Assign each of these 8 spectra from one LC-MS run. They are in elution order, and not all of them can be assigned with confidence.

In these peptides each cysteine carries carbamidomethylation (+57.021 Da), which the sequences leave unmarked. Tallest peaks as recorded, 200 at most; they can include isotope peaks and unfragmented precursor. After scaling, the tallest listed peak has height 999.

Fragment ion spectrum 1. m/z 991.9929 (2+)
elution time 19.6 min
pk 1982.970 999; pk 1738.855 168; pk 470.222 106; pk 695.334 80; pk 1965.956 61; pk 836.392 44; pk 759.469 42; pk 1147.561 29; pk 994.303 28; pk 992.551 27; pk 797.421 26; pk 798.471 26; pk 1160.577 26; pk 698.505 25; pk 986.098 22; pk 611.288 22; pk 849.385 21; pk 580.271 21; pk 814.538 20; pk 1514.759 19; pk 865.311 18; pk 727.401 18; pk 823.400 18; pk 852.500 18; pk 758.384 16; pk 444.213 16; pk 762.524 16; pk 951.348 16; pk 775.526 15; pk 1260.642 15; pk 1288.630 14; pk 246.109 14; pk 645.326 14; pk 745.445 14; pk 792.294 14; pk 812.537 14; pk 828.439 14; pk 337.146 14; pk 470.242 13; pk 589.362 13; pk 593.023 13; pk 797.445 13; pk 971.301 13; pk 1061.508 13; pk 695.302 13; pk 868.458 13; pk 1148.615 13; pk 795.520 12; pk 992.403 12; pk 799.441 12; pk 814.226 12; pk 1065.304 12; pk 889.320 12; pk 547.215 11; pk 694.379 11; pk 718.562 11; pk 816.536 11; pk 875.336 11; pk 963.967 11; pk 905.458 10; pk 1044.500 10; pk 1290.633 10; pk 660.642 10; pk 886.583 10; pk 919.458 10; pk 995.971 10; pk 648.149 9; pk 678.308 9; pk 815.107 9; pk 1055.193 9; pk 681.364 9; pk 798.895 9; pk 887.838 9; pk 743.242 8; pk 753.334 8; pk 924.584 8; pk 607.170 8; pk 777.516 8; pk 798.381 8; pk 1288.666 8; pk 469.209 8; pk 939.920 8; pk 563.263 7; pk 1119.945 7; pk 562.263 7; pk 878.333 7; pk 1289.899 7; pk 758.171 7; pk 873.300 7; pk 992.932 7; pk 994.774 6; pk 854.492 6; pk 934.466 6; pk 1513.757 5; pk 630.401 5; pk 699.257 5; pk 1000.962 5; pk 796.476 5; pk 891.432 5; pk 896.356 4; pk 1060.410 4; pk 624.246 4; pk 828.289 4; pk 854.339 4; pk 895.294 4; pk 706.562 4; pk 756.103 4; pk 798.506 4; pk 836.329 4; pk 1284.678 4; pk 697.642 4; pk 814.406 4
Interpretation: GGDRPQPQPQVQPQPQPE, 90%
Labelled peaks:
  470.22 y4
  695.33 y6
  1147.56 y10
  611.29 b6
  836.39 b8
  1061.51 b10
  1160.58 b11
  1288.63 b12
  1513.76 b14
  1738.86 b16
  580.27 y5-H2O
  678.31 y6-NH3
  1260.64 a12
  1982.97 p

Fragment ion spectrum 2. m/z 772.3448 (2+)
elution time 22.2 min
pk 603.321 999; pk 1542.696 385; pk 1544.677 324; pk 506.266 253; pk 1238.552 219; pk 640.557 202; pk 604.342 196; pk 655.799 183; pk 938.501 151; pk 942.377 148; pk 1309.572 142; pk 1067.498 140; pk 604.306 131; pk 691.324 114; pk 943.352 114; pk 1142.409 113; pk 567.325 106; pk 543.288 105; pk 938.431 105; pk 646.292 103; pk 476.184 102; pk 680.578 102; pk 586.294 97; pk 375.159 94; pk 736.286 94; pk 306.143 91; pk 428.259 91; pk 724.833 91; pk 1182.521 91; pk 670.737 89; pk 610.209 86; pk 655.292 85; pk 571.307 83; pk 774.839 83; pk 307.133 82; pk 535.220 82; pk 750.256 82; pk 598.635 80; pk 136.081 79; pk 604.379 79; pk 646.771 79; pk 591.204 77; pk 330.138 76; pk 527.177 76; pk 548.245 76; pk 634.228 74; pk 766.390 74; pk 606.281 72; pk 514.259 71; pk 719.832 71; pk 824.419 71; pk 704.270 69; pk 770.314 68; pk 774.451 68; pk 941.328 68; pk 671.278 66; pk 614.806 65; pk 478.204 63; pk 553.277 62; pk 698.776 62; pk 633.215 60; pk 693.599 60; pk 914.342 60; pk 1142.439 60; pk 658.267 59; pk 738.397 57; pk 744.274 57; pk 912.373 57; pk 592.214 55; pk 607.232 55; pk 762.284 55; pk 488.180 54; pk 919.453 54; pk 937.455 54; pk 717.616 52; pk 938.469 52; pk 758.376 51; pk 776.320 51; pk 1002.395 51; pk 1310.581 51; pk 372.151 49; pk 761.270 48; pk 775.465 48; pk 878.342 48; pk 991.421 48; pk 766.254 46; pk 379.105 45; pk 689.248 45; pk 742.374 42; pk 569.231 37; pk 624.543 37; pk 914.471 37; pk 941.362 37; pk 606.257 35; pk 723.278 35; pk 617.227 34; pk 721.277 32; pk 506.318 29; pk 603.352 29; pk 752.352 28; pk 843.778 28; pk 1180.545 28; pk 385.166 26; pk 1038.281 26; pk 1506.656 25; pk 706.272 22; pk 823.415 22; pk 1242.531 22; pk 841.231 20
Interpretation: YAAGDQ[Deamidated]NGYPPAYR, 50% or YAAGDQN[Deamidated]GYPPAYR, 40%
Labelled peaks, taking the likeliest candidate:
  506.27 y4
  603.32 y5
  766.39 y6
  823.42 y7
  937.46 y8
  1238.55 y11
  1309.57 y12
  655.29 y12(2+)
  306.14 b3
  607.23 b6
  721.28 b7
  941.36 b9
  586.29 y5-NH3
  646.29 y12-H2O(2+)
  646.77 y12-NH3(2+)
  761.27 b8-NH3
  1310.58 y12 M+1

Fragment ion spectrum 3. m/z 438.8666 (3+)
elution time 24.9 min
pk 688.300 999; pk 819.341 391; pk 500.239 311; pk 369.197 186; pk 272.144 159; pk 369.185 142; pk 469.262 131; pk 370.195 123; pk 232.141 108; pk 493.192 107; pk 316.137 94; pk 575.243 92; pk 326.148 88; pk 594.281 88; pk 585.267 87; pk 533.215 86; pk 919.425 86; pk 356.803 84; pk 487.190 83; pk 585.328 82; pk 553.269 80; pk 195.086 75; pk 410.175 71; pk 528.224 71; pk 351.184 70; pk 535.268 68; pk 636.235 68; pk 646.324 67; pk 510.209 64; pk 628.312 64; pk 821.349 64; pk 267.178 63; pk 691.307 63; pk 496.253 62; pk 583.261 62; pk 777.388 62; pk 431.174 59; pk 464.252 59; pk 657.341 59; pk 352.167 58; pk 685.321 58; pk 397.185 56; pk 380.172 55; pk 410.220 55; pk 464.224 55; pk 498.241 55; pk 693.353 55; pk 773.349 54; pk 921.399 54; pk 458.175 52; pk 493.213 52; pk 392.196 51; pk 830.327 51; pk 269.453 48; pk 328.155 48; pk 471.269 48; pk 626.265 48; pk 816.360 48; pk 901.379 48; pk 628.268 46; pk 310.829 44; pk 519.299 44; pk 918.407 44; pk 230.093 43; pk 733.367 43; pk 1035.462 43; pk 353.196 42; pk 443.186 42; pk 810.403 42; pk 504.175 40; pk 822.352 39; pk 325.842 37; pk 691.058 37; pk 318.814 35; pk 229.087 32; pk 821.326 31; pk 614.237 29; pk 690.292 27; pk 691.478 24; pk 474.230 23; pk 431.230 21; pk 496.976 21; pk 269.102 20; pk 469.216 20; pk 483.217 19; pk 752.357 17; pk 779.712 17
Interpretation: PAGGGGVMGMMHGR, 90%
Labelled peaks:
  232.14 y2
  369.20 y3
  500.24 y4
  688.30 y6
  819.34 y7
  410.18 y7(2+)
  918.41 y8
  397.19 b6
  496.25 b7
  352.17 y3-NH3
  483.22 y4-NH3
  901.38 y8-NH3
  533.22 b12-H2O(2+)
  369.19 a6

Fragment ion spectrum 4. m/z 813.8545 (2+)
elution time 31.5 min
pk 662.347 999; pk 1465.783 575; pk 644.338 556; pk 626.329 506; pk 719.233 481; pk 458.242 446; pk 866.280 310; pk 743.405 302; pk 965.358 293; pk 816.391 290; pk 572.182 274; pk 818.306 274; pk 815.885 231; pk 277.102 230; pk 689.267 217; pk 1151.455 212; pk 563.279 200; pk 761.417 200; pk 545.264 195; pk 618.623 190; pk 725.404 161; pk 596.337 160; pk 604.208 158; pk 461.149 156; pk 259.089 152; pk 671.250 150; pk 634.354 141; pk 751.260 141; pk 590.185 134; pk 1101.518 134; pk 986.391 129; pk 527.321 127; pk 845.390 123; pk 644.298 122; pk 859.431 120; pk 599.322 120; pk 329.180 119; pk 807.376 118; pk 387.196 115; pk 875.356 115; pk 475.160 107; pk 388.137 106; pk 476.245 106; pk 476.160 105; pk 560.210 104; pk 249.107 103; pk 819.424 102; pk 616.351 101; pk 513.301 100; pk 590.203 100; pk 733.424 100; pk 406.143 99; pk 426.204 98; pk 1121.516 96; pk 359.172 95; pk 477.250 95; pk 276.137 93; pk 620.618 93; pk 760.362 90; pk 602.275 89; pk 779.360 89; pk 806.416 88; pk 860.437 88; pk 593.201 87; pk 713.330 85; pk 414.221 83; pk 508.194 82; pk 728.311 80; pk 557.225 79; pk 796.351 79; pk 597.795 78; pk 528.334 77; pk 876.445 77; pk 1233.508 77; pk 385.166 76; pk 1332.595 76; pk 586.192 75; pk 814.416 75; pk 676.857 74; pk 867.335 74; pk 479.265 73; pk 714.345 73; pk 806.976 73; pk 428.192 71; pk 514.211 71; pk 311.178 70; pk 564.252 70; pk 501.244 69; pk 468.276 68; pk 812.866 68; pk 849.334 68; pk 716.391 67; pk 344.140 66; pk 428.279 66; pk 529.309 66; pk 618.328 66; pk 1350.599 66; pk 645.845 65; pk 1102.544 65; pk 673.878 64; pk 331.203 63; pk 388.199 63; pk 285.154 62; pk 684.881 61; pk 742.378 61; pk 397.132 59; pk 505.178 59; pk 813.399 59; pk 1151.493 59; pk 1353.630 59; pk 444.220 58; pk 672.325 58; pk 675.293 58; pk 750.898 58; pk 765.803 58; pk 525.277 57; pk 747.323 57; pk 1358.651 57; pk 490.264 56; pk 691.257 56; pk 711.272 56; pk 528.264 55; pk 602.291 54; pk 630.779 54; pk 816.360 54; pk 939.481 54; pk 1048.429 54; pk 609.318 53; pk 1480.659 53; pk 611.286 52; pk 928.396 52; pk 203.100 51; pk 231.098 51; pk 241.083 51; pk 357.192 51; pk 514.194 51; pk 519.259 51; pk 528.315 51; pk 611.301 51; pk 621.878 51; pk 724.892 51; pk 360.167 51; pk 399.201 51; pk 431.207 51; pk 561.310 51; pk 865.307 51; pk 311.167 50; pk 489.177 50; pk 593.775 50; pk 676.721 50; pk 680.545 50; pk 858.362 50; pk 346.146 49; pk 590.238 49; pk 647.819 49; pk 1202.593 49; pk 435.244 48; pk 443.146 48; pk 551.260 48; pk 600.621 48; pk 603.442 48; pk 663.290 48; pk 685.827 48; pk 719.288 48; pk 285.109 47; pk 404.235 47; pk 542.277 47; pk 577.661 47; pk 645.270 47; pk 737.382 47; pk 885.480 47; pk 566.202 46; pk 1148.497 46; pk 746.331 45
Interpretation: FGATVSVVDEDTEEE, 99%
Labelled peaks:
  277.10 y2
  406.14 y3
  751.26 y6
  866.28 y7
  965.36 y8
  1151.46 y10
  276.14 b3
  476.25 b5
  563.28 b6
  662.35 b7
  761.42 b8
  876.45 b9
  1350.60 b13
  259.09 y2-H2O
  388.14 y3-H2O
  489.18 y4-H2O
  604.21 y5-H2O
  359.17 b4-H2O
  458.24 b5-H2O
  545.26 b6-H2O
  644.34 b7-H2O
  743.41 b8-H2O
  1332.60 b13-H2O
  634.35 a7
  733.42 a8
  329.18 internal GATV
  461.15 internal DEDT

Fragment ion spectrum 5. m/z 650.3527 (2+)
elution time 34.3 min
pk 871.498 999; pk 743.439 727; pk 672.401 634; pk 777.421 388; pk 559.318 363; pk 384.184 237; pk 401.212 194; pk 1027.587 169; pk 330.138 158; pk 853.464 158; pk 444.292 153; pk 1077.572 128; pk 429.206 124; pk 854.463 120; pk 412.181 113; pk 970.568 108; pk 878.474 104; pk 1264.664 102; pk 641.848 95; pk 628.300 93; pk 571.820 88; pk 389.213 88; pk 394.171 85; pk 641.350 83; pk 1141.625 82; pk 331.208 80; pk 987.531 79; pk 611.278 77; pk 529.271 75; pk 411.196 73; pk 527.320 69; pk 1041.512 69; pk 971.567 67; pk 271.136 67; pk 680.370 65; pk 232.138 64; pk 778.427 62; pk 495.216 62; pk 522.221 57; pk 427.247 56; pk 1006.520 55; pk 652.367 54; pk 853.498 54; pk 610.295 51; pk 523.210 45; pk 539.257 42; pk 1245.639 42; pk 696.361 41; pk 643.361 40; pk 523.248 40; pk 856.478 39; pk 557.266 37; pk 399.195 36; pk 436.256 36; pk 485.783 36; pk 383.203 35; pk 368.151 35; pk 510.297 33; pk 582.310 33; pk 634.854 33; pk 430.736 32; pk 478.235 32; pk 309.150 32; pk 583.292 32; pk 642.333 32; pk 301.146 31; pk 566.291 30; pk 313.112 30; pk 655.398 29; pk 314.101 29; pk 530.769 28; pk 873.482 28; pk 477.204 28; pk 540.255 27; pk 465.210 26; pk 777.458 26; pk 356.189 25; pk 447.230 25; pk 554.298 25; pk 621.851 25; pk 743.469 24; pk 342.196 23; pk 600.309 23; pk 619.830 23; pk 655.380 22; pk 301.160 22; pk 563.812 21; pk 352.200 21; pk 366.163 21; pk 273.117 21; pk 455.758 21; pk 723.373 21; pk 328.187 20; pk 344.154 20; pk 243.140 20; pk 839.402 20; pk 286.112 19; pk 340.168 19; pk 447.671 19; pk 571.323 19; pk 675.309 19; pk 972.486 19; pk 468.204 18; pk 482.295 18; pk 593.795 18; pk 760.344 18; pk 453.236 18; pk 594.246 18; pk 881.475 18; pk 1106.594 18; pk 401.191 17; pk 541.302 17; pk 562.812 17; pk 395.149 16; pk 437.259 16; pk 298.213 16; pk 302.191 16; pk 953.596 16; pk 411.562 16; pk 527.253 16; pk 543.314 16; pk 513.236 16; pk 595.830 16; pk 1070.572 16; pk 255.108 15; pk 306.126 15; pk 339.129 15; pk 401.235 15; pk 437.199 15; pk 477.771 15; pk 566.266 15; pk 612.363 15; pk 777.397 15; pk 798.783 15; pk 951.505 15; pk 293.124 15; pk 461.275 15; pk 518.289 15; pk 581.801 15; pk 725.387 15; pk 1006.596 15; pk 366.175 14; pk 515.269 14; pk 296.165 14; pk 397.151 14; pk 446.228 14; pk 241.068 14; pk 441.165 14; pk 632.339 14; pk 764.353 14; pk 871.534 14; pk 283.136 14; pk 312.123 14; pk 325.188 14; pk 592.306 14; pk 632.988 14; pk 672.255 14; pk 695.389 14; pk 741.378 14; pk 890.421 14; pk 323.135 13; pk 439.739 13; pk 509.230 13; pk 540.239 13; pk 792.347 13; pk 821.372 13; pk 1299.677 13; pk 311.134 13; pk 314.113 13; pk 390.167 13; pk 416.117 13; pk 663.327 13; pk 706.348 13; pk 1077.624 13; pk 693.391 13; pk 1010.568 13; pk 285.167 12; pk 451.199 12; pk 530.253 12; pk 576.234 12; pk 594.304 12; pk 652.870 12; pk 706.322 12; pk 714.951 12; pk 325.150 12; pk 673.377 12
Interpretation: GTNGVQALDLVGR, 99%
Labelled peaks:
  232.14 y2
  331.21 y3
  444.29 y4
  559.32 y5
  672.40 y6
  743.44 y7
  871.50 y8
  436.26 y8(2+)
  970.57 y9
  485.78 y9(2+)
  1027.59 y10
  1141.63 y11
  571.32 y11(2+)
  621.85 y12(2+)
  273.12 b3
  330.14 b4
  429.21 b5
  557.27 b6
  628.30 b7
  741.38 b8
  541.30 y5-H2O
  655.38 y6-NH3
  328.19 y6-NH3(2+)
  853.50 y8-H2O
  427.25 y8-H2O(2+)
  1010.57 y10-NH3
  562.81 y11-NH3(2+)
  255.11 b3-H2O
  312.12 b4-H2O
  313.11 b4-NH3
  411.20 b5-H2O
  412.18 b5-NH3
  539.26 b6-H2O
  540.24 b6-NH3
  610.30 b7-H2O
  611.28 b7-NH3
  723.37 b8-H2O
  839.40 b9-NH3
  401.21 a5
  529.27 a6
  600.31 a7
  641.35 p-H2O(2+)
  641.85 p-NH3(2+)
  356.19 internal GVQA
  399.20 internal NGVQ
  314.11 b4-NH3 M+1
  971.57 y9 M+1

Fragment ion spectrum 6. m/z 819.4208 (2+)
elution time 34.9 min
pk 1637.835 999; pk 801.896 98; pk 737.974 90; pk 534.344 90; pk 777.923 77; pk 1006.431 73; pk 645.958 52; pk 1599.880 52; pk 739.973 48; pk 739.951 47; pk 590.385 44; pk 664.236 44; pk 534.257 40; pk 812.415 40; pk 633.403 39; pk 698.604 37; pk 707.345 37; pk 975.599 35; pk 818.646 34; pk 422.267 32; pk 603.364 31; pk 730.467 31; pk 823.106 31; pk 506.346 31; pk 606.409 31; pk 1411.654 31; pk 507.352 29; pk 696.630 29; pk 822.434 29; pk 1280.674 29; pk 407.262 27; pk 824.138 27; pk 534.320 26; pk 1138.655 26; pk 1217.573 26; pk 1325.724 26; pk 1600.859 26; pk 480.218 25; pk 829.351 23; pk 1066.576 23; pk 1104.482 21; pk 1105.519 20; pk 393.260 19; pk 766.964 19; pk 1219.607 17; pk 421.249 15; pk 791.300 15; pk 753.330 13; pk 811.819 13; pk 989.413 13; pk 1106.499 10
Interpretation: LLGHLVTLQYGEEK, carrying a potassium ion in place of a proton (+37.956 Da) at an undetermined site, 40% or none of these, 60%
Labelled peaks:
  791.30 y6
  1104.48 y9
  1217.57 y10
  1411.65 y12
  421.25 b4
  534.34 b5
  633.40 b6
  975.60 b9
  1138.66 b10
  393.26 a4

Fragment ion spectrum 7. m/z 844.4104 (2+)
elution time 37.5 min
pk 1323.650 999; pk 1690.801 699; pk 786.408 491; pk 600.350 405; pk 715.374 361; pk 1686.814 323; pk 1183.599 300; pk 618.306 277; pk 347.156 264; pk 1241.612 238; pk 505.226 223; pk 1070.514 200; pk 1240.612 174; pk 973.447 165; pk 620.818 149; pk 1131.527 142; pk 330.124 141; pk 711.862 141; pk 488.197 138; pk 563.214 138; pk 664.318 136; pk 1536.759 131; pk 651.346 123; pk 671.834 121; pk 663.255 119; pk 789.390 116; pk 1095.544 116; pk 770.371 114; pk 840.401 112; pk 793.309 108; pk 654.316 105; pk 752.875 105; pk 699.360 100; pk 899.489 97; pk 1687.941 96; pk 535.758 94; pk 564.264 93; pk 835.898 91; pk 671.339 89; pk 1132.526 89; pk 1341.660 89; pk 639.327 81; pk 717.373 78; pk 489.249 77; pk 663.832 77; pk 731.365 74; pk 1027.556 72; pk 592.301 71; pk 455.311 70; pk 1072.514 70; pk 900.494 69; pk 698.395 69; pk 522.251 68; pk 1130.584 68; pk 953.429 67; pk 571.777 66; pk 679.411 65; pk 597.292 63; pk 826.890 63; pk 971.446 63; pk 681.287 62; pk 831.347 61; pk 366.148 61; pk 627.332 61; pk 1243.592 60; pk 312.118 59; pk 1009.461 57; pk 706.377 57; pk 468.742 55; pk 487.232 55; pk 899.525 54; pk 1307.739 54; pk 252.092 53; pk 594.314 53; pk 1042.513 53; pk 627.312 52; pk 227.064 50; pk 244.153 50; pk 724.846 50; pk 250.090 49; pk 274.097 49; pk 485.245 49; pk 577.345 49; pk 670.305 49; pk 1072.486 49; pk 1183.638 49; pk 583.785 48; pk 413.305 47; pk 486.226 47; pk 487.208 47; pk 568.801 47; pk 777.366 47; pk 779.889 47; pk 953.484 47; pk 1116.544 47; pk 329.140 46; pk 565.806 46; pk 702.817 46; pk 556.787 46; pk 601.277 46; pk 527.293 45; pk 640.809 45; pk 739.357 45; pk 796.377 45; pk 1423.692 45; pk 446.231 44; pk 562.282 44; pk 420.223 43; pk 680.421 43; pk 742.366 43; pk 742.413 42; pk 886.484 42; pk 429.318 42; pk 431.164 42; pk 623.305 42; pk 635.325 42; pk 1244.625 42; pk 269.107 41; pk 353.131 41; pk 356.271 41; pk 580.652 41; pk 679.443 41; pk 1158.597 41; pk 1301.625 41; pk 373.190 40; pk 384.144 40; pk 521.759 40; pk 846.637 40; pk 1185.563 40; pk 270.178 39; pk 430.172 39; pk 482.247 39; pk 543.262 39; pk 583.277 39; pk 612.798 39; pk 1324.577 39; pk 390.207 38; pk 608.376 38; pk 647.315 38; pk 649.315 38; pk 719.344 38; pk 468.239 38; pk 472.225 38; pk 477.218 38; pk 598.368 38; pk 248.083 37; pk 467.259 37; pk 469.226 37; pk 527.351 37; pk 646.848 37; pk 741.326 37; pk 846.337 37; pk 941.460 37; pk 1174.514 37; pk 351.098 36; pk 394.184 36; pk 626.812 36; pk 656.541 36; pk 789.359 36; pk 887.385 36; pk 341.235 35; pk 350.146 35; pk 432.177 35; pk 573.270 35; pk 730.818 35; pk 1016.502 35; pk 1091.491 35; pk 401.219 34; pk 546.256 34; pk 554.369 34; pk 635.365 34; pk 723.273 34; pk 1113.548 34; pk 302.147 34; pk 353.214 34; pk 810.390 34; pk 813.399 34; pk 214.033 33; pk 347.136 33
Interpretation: MVAVTHMSNVLGTVND, 85% or none of these, 15%
Labelled peaks:
  248.08 y2
  347.16 y3
  505.23 y5
  618.31 y6
  717.37 y7
  401.22 b4
  639.33 b6
  770.37 b7
  971.45 b9
  486.23 b9(2+)
  1070.51 b10
  535.76 b10(2+)
  1183.60 b11
  592.30 b11(2+)
  1240.61 b12
  620.82 b12(2+)
  1341.66 b13
  671.34 b13(2+)
  329.14 y3-H2O
  330.12 y3-NH3
  487.21 y5-H2O
  488.20 y5-NH3
  601.28 y6-NH3
  699.36 y7-H2O
  813.40 y8-H2O
  953.43 b9-H2O
  477.22 b9-H2O(2+)
  583.79 b11-NH3(2+)
  1323.65 b13-H2O
  1423.69 b14-NH3
  711.86 b14-H2O(2+)
  1536.76 b15-H2O
  1042.51 a10
  835.90 p-NH3(2+)
  469.23 internal VTHM
  671.83 b13(2+) M+1
  1241.61 b12 M+1

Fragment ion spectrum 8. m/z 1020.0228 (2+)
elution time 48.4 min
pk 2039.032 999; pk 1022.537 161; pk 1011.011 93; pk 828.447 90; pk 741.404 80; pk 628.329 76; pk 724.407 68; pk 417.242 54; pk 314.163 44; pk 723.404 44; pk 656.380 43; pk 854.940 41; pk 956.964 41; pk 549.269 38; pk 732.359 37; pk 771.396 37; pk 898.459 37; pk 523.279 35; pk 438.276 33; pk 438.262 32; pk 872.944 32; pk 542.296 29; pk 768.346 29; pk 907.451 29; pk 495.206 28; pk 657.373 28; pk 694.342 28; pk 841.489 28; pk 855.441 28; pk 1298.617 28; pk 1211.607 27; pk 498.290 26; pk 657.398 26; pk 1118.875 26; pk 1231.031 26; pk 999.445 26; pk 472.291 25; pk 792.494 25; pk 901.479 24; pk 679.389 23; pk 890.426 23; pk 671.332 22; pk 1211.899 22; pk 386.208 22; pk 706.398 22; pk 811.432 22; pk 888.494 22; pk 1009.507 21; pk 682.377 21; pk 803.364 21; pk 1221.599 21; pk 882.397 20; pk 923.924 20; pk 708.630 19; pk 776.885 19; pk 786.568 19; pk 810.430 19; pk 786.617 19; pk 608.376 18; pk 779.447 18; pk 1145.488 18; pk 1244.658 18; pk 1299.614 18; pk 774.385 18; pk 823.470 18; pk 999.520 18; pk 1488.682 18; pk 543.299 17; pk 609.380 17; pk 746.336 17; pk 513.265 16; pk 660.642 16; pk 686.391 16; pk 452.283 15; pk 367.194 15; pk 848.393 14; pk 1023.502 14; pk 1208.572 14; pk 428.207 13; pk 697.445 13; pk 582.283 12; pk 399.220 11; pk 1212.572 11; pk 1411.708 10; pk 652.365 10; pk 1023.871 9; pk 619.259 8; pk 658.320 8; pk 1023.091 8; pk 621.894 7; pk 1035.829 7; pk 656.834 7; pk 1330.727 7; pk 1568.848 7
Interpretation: AATSPLSLSPDDLDPAAIER, 99%
Labelled peaks:
  417.24 y3
  656.38 y6
  771.40 y7
  999.52 y9
  1211.61 y11
  1298.62 y12
  1411.71 y13
  854.94 y16(2+)
  898.46 y17(2+)
  428.21 b5
  628.33 b7
  741.40 b8
  828.45 b9
  542.30 y5-NH3
  549.27 y10-NH3(2+)
  523.28 b6-H2O
  723.40 b8-H2O
  810.43 b9-H2O
  1011.01 p-H2O(2+)
  2039.03 p
  399.22 internal TSPL
  498.29 internal PLSLS
  543.30 y5-NH3 M+1
  855.44 y16(2+) M+1
  1299.61 y12 M+1

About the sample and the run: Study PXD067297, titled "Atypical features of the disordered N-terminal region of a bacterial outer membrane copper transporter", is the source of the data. Organism of origin: Caulobacter vibrioides NA1000. Sample conditions: strain: NA1000; medium: PYE. Proteolysis: trypsin. Instrument: timsTOF Pro.